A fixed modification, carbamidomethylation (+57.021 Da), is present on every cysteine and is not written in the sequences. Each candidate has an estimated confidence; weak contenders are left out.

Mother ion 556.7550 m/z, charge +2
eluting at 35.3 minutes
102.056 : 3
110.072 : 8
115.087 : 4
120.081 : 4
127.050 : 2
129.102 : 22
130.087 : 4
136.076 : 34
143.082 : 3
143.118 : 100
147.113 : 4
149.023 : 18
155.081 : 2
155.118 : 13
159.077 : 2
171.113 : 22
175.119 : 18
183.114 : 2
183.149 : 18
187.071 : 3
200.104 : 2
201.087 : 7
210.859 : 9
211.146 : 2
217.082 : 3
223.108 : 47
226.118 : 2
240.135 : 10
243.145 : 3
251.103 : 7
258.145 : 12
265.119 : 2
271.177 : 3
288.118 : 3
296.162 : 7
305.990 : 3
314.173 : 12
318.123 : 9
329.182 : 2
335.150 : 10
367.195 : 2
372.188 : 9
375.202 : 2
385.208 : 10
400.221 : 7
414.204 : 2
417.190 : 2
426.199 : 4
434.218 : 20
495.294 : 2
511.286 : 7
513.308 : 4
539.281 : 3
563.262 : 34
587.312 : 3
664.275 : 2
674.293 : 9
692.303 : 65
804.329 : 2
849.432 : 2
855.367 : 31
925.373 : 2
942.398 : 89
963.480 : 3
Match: GISYEEVCR
Chance of being right: 99%
Other contenders: n/a
Modifications: only the fixed ones
Chemical formula: C46H73N13O17S
Calculated monoisotopic mass: 1111.4968 Da
Precursor mass error: -1.2 ppm
Matched intensity: 69%
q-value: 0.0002
Protein: Deoxyribonuclease (CD630_35390, Q181D6)
Neutral mass: 1111.495 Da
Order not fixed by the main ion series: G1-I2
Labelled peaks: 143.12 -> a2 | 942.40 -> y7 | 692.30 -> y5 | 223.11 -> int(SY-CO) | 136.08 -> immonium Y | 563.26 -> y4 | 855.37 -> y6 | 171.11 -> b2 | 434.22 -> y3 | 175.12 -> y1 | 258.15 -> b3 | 335.15 -> y2 | 240.14 -> b3-H2O | 318.12 -> y2-NH3 | 674.29 -> y5-H2O | 251.10 -> int(SY) | 102.06 -> immonium E | 925.37 -> y7-NH3 | 417.19 -> y3-NH3

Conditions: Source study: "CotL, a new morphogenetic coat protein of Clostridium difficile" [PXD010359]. The sample is from Clostridioides difficile 630. The study characterises CotL, a spore coat protein of Clostridioides difficile needed for assembly of the spore coat and exosporium. Shotgun proteomics of purified spores was used to identify spore proteins. Only one run, from strain 630 spores, is deposited here. Sample details: strain: 630; material: spores; extract: total spore proteins, urea 8 M. Peptides were produced with trypsin as the protease. The instrument was Q Exactive HF, and the fragmentation method was HCD.